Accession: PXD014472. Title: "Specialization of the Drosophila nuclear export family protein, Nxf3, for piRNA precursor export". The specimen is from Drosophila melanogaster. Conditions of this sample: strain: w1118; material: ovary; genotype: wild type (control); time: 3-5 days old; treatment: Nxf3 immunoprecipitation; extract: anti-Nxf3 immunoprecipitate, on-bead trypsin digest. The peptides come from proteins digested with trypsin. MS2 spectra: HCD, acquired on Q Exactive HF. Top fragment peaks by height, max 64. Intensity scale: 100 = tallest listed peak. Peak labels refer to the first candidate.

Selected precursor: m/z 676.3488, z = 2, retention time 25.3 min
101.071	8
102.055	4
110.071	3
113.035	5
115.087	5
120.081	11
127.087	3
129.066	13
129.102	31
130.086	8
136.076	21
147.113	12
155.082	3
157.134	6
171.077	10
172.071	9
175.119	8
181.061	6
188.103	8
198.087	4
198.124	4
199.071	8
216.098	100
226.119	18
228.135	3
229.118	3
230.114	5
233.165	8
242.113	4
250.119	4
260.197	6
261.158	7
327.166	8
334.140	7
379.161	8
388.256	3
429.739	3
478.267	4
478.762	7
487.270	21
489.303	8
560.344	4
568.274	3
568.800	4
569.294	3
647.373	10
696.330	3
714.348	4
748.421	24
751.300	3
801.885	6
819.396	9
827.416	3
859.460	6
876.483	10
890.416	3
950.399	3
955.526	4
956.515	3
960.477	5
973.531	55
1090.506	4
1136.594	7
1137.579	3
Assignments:
- b2, 216.098
- y9, 973.531
- y1-H2O, 129.102
- y7, 748.421
- y9(2+), 487.270
- imm Y, 136.076
- int PQ, 226.119
- y1, 147.113
- y6, 647.373
- y8, 876.483
- y4, 489.303
- b2-NH3, 199.071
- imm Q, 101.071
- b3, 379.161
- int PQT, 327.166
- y1-NH3, 130.086
- a2, 188.103
- y9-NH3(2+), 478.762
- y10, 1136.594
- y8-NH3, 859.460
- y2, 260.197
- int QT, 230.114
- y5, 560.344
- y9-H2O, 955.526
- y9-H2O(2+), 478.267
- y10(2+), 568.800
- b2-H2O, 198.087
- int PQ-CO, 198.124
- y3, 388.256
- y8-H2O(2+), 429.739
Best hit: TNYPQTSATQLK
Estimated confidence: 99%
PTMs: none
Mass error: +3.8 ppm
Explained intensity: 70%
Bond coverage: 10 of 11
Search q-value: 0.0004
Source protein: Poly(A) RNA polymerase gld-2 homolog B (wisp, Q9VYS4)
Position in protein: 340-351
Organism: Drosophila melanogaster
Measured neutral mass: 1350.683 Da